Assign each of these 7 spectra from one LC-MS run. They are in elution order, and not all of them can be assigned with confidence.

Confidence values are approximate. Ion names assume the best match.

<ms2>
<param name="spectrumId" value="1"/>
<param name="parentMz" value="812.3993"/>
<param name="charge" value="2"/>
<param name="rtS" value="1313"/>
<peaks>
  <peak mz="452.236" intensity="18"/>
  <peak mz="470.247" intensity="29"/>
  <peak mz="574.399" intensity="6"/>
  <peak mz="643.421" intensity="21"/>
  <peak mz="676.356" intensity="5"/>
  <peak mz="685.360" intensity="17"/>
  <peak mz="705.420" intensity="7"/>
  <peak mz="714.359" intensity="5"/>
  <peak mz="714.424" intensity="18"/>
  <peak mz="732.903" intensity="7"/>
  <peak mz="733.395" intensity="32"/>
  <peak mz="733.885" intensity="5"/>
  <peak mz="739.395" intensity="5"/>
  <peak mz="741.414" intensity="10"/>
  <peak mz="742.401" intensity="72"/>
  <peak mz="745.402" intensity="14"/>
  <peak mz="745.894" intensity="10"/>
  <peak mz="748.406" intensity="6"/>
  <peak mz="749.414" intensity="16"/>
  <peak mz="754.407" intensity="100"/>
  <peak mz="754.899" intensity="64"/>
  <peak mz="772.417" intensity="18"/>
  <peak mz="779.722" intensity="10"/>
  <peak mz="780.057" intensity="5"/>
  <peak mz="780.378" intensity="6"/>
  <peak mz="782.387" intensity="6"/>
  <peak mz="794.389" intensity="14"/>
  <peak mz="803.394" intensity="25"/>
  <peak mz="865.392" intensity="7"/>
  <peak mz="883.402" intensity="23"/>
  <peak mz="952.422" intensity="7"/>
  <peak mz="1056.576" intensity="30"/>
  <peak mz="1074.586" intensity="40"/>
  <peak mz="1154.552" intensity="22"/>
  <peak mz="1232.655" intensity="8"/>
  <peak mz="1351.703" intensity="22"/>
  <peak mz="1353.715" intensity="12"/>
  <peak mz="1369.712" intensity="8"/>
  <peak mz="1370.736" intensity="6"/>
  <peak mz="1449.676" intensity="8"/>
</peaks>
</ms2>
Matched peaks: 470.25 (y4), 883.40 (y8), 574.40 (b2 +(tmtpro)-LR), 1154.55 (b7), 1449.68 (b10 +SAH), 452.24 (y4-H2O), 865.39 (y8-H2O), 952.42 (y9-H3PO4), 643.42 (b3-H3PO4), 1056.58 (b7-H3PO4), 1351.70 (b10-H3PO4), 676.36 (b10-H3PO4²⁺), 803.39 (prec-H2O²⁺)
Proposed peptide: (tmtpro)-LRS(ph)PSNDSAHR (0.90)
Formula: C57[13C]7H108N21[15N]2O24P

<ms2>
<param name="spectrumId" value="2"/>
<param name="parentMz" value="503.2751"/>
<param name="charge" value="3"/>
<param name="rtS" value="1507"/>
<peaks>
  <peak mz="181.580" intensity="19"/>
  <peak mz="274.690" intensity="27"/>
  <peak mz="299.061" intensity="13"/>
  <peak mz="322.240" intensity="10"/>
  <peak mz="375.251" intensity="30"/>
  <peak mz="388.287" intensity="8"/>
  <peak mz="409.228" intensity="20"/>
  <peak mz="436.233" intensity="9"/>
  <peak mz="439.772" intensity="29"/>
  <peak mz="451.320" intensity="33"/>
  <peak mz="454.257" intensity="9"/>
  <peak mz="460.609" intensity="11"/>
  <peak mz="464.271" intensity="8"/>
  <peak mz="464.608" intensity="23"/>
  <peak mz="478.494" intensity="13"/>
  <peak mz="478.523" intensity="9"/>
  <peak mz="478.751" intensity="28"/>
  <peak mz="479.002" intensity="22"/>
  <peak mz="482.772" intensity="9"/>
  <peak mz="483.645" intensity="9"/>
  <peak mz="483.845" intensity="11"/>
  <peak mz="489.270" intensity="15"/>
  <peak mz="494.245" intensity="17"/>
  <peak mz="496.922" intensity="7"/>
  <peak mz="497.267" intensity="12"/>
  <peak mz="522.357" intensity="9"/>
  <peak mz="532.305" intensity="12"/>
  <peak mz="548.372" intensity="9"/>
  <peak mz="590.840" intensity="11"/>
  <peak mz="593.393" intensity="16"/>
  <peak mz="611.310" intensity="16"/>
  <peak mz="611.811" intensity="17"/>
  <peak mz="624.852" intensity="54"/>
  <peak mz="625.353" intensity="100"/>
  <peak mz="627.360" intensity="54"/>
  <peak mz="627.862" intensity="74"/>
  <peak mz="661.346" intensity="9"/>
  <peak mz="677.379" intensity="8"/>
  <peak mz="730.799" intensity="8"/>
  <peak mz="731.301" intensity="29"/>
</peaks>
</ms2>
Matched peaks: 451.32 (y1 +K(tmtpro)), 522.36 (y2 +A), 593.39 (y3 +A), 375.25 (y4²⁺ +R), 439.77 (y5²⁺ +E), 532.31 (b3-H3PO4), 661.35 (b4-H3PO4), 409.23 (b5-H3PO4²⁺), 497.27 (prec-H2O³⁺)
Proposed peptide: (tmtpro)-SAS(ph)ERAAK(tmtpro) (0.60); alternatively (tmtpro)-S(ph)ASERAAK(tmtpro) (0.35)

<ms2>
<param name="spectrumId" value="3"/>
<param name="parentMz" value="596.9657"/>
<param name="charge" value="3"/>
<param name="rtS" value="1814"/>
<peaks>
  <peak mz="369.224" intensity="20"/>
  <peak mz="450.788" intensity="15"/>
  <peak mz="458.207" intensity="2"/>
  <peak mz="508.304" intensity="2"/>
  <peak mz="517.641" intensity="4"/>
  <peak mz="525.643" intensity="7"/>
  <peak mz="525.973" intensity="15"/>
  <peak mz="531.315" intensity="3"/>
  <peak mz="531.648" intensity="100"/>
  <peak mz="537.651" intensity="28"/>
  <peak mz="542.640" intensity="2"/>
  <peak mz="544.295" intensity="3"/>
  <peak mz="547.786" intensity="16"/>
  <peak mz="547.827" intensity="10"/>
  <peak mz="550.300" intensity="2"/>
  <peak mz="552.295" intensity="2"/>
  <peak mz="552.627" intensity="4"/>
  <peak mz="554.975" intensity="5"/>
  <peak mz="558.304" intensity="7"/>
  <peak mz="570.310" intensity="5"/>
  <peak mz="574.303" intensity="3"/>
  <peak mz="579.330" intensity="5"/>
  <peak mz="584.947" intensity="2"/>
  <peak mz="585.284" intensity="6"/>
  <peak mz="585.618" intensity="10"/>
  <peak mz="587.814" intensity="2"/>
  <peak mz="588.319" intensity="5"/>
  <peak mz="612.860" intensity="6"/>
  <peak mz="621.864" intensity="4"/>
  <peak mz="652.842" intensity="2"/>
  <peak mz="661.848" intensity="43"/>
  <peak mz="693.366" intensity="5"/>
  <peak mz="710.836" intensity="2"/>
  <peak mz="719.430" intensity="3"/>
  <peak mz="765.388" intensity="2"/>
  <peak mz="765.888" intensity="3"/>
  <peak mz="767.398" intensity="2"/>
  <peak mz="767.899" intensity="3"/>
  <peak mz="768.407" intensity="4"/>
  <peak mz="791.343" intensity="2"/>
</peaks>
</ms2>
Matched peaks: 369.22 (y3 +PPR), 791.34 (y7), 710.84 (b9²⁺), 693.37 (y7-H3PO4), 450.79 (b5-H3PO4²⁺), 661.85 (b9-H3PO4²⁺)
Proposed peptide: (tmtpro)-TRRLS(ph)PSAS(ph)PPR (0.50); alternatively none of these (0.50)

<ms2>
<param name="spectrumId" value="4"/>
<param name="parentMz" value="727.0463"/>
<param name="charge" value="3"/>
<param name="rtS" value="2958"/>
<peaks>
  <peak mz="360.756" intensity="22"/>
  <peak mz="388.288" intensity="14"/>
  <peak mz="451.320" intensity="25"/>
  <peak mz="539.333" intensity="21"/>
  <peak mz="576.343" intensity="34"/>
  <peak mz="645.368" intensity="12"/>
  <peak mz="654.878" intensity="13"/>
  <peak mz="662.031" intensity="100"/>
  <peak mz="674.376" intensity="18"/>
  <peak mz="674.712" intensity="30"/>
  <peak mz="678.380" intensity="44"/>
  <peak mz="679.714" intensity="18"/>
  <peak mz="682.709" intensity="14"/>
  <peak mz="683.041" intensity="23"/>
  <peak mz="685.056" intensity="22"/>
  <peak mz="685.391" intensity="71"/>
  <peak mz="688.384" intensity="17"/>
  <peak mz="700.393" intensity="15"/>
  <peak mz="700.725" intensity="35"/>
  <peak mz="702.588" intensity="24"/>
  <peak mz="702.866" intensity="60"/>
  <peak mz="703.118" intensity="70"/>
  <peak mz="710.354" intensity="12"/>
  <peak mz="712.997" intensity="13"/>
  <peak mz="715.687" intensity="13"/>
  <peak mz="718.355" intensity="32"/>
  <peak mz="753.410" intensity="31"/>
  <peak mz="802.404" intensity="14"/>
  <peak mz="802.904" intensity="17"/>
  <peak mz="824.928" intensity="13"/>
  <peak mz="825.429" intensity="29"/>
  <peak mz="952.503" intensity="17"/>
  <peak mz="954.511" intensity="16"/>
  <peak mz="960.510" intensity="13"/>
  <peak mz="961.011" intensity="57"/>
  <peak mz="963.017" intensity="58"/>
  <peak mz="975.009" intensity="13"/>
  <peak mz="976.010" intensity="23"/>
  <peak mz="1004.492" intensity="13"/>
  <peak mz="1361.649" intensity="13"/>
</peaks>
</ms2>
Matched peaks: 451.32 (y1 +K(tmtpro)), 360.76 (y3²⁺ +LR), 539.33 (y6²⁺ +VEE), 802.40 (y10²⁺), 576.34 (b2 +(tmtpro)-RD), 753.41 (y10-H3PO4²⁺), 645.37 (b3-H3PO4), 1004.49 (b6-H3PO4), 1361.65 (b9-H3PO4), 802.90 (y10²⁺ iso1)
Proposed peptide: (tmtpro)-RDS(ph)ETEVEELRK(tmtpro) (0.75); alternatively (tmtpro)-RDSET(ph)EVEELRK(tmtpro) (0.15)

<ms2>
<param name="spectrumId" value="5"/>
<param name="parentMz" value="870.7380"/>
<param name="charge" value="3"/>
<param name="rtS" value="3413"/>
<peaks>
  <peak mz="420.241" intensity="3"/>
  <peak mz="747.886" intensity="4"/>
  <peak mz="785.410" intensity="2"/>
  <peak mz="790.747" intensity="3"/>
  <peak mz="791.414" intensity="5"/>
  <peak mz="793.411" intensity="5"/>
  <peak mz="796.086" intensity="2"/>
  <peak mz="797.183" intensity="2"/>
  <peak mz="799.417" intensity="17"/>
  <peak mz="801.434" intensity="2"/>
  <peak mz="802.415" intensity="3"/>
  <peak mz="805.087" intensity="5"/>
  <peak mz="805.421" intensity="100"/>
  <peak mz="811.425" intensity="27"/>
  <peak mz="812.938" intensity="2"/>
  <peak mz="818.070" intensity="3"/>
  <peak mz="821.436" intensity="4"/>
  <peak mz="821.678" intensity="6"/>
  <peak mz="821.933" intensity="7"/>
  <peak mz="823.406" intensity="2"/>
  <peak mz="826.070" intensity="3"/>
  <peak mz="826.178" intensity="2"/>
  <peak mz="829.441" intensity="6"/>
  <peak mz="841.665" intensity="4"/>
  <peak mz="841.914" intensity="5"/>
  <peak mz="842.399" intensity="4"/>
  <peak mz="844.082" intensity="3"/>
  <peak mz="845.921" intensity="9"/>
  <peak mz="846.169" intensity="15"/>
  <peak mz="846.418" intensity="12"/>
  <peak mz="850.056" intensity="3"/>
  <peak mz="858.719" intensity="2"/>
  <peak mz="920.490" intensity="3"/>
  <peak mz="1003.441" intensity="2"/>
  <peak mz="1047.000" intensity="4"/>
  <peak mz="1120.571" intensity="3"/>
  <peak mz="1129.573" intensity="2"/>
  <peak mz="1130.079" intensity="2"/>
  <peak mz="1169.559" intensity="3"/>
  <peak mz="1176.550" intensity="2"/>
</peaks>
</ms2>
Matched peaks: 829.44 (y7), 420.24 (b1 +(tmtpro)-D), 811.43 (y7-H2O), 747.89 (y14-H3PO4²⁺), 1047.00 (y18-H3PO4²⁺), 920.49 (b5-H3PO4), 842.40 (b12-H3PO4²⁺), 1169.56 (b18-H3PO4²⁺)
Proposed peptide: (tmtpro)-DFNRT(ph)PGSRQAS(ph)PTEVVER (0.50); alternatively (tmtpro)-DFNRTPGS(ph)RQAS(ph)PTEVVER (0.05); alternatively none of these (0.45)

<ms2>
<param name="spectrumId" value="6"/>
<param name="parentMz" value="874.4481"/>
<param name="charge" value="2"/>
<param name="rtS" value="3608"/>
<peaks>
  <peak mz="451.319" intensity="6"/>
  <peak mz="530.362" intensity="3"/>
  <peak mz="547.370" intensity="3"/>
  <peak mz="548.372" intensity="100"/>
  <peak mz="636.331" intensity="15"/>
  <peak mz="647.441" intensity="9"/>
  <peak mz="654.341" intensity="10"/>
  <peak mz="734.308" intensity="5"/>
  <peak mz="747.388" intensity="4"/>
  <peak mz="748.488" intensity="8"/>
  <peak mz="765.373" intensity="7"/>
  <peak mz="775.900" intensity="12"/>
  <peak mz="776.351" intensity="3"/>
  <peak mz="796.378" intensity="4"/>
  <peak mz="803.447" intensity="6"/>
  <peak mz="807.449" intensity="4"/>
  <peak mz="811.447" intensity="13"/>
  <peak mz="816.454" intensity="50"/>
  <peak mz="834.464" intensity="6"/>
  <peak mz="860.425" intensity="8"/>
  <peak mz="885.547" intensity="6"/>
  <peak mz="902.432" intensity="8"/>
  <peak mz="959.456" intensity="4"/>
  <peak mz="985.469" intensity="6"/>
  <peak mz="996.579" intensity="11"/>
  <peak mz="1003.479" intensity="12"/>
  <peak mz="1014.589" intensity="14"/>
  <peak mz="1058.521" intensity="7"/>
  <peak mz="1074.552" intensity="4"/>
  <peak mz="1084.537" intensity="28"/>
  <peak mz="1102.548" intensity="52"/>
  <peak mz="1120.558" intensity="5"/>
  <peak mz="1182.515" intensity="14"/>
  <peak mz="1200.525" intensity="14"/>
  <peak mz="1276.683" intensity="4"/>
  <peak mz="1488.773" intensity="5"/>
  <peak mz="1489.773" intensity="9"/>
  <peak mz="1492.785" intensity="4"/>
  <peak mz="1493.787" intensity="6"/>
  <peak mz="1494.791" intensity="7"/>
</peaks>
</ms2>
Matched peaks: 451.32 (y1 +K(tmtpro)), 548.37 (y2 +P), 647.44 (y3 +V), 748.49 (y4 +T), 885.55 (y5 +H), 1014.59 (y6 +E), 1276.68 (y8 +FD), 734.31 (b3 +(tmtpro)-S(ph)FD), 1200.53 (b7), 530.36 (y2-H2O), 996.58 (y6-H2O), 636.33 (b3-H3PO4), 765.37 (b4-H3PO4), 902.43 (b5-H3PO4), 1003.48 (b6-H3PO4), 1102.55 (b7-H3PO4), 1182.52 (b7-H2O)
Proposed peptide: (tmtpro)-S(ph)FDEHTVPK(tmtpro) (0.99)
Formula: C63[13C]14H121N14[15N]4O25P

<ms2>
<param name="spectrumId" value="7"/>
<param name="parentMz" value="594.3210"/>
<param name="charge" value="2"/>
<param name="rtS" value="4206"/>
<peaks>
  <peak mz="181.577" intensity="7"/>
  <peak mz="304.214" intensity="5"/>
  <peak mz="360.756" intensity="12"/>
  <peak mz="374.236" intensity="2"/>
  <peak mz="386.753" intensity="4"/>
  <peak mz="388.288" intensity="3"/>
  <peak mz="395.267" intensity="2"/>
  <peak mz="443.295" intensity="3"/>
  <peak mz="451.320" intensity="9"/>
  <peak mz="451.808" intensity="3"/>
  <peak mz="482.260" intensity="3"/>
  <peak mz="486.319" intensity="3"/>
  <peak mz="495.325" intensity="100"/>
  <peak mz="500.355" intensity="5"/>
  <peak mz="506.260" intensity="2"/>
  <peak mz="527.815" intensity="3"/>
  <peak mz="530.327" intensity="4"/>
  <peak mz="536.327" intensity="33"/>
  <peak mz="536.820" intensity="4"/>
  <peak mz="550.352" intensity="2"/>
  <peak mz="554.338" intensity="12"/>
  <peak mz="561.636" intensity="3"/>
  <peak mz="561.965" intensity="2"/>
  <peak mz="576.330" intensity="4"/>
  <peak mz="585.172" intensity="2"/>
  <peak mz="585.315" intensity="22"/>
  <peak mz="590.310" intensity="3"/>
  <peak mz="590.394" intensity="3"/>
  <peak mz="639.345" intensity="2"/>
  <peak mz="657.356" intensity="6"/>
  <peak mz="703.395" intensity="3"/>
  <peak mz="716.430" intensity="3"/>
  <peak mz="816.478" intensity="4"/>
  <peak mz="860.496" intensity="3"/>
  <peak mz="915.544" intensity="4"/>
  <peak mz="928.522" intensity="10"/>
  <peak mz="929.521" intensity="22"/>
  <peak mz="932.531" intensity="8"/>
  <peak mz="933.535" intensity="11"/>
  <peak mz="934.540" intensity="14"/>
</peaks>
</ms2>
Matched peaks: 500.36 (y4), 716.43 (y6 +SE), 590.31 (b3-H3PO4), 703.40 (b4-H3PO4), 816.48 (b5-H3PO4), 915.54 (b6-H3PO4), 585.32 (prec-H2O²⁺)
Proposed peptide: (tmtpro)-S(ph)SELLVR (0.90)
Formula: C42[13C]7H88N11[15N]2O18P

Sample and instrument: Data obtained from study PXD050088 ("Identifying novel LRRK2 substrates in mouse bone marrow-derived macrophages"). Sample species: Mus musculus. The study asks how the Parkinson's disease-linked LRRK2 G2019S variant, and a kinase-dead D1994A mutant, change LRRK2 substrate phosphorylation in mouse bone marrow-derived macrophages after lysosomal damage. Wild-type and mutant macrophages, untreated or treated with LLOMe, were compared by TMTpro 16-plex proteomics and phosphoproteomics with four replicates per condition. Cells lysed in urea buffer, reduced, alkylated, digested with LysC and trypsin, TMTpro 16-plex labelled and pooled. Phosphopeptides enriched by sequential metal oxide affinity chromatography (SMOAC), basic reversed-phase fractionated, analysed on an Orbitrap Eclipse with HCD MS2 or SPS MS3. Sample details: material: bone marrow-derived macrophages. Protease used: trypsin. Fragmentation was carried out by CID, with Orbitrap Eclipse as the instrument.